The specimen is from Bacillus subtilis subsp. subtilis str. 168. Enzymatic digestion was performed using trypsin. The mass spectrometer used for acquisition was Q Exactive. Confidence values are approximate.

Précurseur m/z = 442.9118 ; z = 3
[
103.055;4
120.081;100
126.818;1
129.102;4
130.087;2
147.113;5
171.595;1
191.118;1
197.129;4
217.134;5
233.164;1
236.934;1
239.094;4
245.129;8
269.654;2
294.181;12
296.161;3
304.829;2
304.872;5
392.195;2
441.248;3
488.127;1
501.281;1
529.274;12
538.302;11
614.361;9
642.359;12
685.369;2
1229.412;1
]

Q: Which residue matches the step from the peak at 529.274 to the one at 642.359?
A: For a gap of 113.085, the match is leucine or isoleucine (L/I), with residue mass 113.084.

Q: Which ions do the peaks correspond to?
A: 147.113 (y1), 294.181 (y2), 441.248 (y3), 538.302 (y4), 269.654 (y4++), 685.369 (y5), 529.274 (b5), 642.359 (b6), 129.102 (y1-H2O), 130.087 (y1-NH3), 501.281 (a5), 614.361 (a6), 217.134 (internal-FP-CO), 245.129 (internal-FP), 392.195 (internal-FPF), 120.081 (immonium F)

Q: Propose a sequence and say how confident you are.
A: LRDSGLFPFFK
Confidence in the match: 0.99